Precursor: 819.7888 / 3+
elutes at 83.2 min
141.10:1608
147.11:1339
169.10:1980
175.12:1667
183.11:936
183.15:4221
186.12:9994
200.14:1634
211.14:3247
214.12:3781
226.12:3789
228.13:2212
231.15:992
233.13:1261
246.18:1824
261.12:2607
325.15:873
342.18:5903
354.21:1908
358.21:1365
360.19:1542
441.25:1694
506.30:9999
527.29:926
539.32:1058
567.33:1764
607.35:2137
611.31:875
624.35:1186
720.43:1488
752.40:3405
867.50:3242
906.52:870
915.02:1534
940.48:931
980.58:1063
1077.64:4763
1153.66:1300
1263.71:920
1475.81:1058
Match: NVQVSTPQKGGVGQPLFLTPYVK (prob. 99%)
Mods: none; Elemental formula: C113H181N29O32; Calculated monoisotopic mass: 2456.3427 Da; Error: +0.7 ppm; Explained intensity: 83%; Bonds covered: 13 of 22; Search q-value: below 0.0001; Source protein: Probable serine carboxypeptidase CPVL (CPVL, F6R5V4); Organism: Equus caballus; Order taken from the database: N1-V2, S5-T6, P7-K9, G10-Q14, P20-Y21
Peak annotations: 147.11 y1 | 183.15 PL-CO internal | 186.12 a2 | 200.14 VQ-CO internal | 211.14 PL internal | 214.12 b2 | 226.12 PQ internal | 228.13 VQ internal | 233.13 PY-CO internal | 246.18 y2 | 261.12 PY internal | 325.15 b3-NH3 | 342.18 b3 | 354.21 PQK internal | 358.21 PLF internal | 360.19 PYV internal | 441.25 b4 | 506.30 y4 | 539.32 y9^2 | 567.33 PQKGGV internal | 607.35 y5 | 611.31 b6-H2O | 720.43 y6 | 867.50 y7 | 906.52 y17-NH3^2 | 915.02 y17^2 | 980.58 y8 | 1077.64 y9 | 1475.81 y14

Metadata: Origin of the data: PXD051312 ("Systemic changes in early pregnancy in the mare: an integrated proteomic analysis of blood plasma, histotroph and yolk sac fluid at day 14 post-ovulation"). Sample origin: Equus caballus. Plasma lysed in Na2CO3 with inhibitors, sonicated, urea/thiourea denatured, reduced (DTT), alkylated (iodoacetamide), Lys-C/trypsin digested, lipids precipitated with formic acid, desalted; processed in batches of 12; LC-MS/MS on Orbitrap (Exactive Plus / Exploris 480). Digestion of the proteins employed trypsin. Note that fragmentation was by HCD.